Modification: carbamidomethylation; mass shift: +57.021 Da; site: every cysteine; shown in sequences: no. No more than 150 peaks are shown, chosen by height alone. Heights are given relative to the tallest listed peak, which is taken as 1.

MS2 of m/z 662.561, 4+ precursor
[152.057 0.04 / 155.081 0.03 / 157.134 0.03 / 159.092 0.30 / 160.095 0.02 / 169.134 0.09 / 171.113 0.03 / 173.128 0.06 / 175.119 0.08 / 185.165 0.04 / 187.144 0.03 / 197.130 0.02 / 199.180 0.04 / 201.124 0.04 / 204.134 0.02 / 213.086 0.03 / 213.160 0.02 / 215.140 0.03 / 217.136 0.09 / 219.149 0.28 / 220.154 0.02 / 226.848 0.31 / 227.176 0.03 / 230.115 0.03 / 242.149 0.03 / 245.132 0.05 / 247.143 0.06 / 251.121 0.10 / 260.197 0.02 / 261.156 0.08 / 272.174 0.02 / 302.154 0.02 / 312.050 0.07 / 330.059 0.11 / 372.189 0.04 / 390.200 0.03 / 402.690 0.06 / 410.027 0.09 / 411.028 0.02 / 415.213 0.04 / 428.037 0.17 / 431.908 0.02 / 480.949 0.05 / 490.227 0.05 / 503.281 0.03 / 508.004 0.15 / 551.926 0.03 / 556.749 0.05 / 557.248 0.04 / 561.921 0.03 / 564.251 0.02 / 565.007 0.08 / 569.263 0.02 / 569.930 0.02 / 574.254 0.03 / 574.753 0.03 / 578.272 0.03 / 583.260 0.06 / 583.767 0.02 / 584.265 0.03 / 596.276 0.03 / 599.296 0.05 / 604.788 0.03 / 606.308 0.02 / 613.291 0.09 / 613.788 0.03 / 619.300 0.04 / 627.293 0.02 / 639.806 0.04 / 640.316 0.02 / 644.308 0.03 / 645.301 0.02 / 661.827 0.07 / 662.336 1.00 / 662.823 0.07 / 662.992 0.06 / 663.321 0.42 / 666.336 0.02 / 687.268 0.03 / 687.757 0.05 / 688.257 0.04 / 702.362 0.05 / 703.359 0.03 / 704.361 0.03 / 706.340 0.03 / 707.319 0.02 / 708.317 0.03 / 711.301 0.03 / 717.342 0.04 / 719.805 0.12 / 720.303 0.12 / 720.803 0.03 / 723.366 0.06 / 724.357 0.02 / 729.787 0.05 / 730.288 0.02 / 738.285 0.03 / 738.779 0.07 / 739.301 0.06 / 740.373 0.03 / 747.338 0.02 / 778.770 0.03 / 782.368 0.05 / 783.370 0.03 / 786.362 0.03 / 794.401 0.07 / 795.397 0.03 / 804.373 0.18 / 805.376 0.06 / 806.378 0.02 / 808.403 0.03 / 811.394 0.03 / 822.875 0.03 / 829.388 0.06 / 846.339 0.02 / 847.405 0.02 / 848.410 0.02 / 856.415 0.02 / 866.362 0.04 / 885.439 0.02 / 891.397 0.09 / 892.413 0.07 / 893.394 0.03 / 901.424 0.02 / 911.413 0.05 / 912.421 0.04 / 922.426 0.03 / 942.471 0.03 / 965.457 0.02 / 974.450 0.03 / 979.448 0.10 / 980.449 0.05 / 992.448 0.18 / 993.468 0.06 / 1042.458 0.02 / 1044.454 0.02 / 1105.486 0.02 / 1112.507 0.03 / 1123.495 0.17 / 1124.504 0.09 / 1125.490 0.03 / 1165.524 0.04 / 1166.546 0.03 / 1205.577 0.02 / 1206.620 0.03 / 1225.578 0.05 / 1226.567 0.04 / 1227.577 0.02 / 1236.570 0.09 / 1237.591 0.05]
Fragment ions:
m/z 159.092: Imm-W
m/z 219.149: a2
m/z 992.448: y8
m/z 804.373: y6
m/z 1123.495: y9
m/z 613.291: b12(2+)
m/z 891.397: y7
m/z 1124.504: y9 M+1
m/z 1236.570: y10
m/z 247.143: b2
m/z 805.376: y6 M+1
m/z 402.690: y6(2+)
m/z 556.749: b11(2+)
m/z 1225.578: b12
m/z 415.213: y3
m/z 557.248: b11(2+) M+1
m/z 613.788: b12(2+) M+1
m/z 578.272: y4
m/z 786.362: y6-H2O
m/z 706.340: b13(2+)
m/z 604.788: b12-NH3(2+)
m/z 1112.507: b11
m/z 974.450: y8-H2O
m/z 922.426: b17(2+)
m/z 806.378: y6 M+2
m/z 707.319: y5
m/z 564.251: int(PGHSQG)
m/z 1105.486: y9-H2O
m/z 220.154: a2 M+1
m/z 160.095: Imm-W M+1
Putative peptide: FVGPGHSQGMNLWLMTSPEYHMK
Confidence: 0.99
Could also be: none found
PTMs: none | Theoretical neutral mass: 2646.2182 Da | Matched intensity: 25% | Bonds covered: 11 of 22 | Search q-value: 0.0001 | Protein's organism: Escherichia coli | Precursor neutral mass: 2646.215 Da | Order not fixed by the main ion series: F1-V2, G3-N11, H21-K23

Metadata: The origin of the sample is Escherichia coli. Sample conditions: material: cells. The digestion used trypsin. The data were collected using HCD fragmentation.